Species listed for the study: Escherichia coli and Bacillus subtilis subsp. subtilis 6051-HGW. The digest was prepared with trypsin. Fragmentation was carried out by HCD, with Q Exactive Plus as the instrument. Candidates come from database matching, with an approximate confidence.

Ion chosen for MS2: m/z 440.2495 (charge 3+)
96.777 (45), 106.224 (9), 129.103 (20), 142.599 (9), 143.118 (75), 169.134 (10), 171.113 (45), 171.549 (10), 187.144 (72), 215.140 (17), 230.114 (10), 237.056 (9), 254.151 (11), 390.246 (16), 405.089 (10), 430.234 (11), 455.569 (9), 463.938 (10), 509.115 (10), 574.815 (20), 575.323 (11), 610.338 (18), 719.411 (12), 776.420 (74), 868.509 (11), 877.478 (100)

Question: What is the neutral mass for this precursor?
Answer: The calculation (m/z − 1.00728) × 3 returns 1317.727 Da.

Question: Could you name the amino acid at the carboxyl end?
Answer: It is arginine (R).

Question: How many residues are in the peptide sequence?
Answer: Number of residues: 13.

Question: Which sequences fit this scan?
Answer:
* VAGTITGSEISKR | confident

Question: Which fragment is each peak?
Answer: y3 (390.246); y6 (719.411); y7 (776.420); y8 (877.478); y11^2+ (574.815); y12^2+ (610.338); b2 (171.113); y8-18^2+ (430.234); a2 (143.118); int(TI-28) (187.144); int(TI) (215.140); int(AGT) (230.114)

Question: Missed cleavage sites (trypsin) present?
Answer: 1 in total, after K12.

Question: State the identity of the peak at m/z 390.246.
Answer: m/z 390.246 is labelled y3, which refers to the last 3 residues (SKR), charge 1+.